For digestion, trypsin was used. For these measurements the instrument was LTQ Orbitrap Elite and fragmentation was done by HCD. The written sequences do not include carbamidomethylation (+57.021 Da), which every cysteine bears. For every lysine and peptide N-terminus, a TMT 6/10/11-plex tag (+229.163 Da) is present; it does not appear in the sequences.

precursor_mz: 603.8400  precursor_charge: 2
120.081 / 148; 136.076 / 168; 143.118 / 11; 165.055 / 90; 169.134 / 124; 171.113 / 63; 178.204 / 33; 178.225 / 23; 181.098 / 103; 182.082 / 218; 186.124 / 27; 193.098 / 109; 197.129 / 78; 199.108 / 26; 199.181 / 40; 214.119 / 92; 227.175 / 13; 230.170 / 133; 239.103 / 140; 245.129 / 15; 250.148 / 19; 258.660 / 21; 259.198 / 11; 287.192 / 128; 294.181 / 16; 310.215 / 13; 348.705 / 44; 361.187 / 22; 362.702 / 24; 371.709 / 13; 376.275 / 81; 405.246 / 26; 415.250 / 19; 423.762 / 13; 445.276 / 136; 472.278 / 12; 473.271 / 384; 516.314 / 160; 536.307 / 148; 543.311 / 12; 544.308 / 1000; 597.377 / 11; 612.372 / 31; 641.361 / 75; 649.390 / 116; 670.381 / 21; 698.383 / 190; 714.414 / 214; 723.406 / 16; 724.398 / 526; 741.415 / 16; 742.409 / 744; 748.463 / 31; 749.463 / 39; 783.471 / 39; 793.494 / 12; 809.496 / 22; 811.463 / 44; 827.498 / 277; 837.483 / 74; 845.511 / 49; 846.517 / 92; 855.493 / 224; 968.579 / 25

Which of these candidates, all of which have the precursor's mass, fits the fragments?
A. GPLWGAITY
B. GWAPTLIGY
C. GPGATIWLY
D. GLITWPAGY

B
Ion matches (b and y): 3 for A, 9 for B, 2 for C and 4 for D.

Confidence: almost certain, 99%
Annotated peaks: 136.076 = imm(Y); 143.118 = internal IG-CO; 171.113 = internal IG; 181.098 = internal PT-H2O; 182.082 = y1; 199.108 = internal PT; 199.181 = internal LI-CO; 227.175 = internal LI; 230.170 = tag ion; 239.103 = y2; 259.198 = a1; 287.192 = b1; 445.276 = a2; 473.271 = b2; 516.314 = a3; 544.308 = b3; 641.361 = b4; 714.414 = a5; 724.398 = b5-H2O; 742.409 = b5; 827.498 = a6; 837.483 = b6-H2O; 855.493 = b6; 968.579 = b7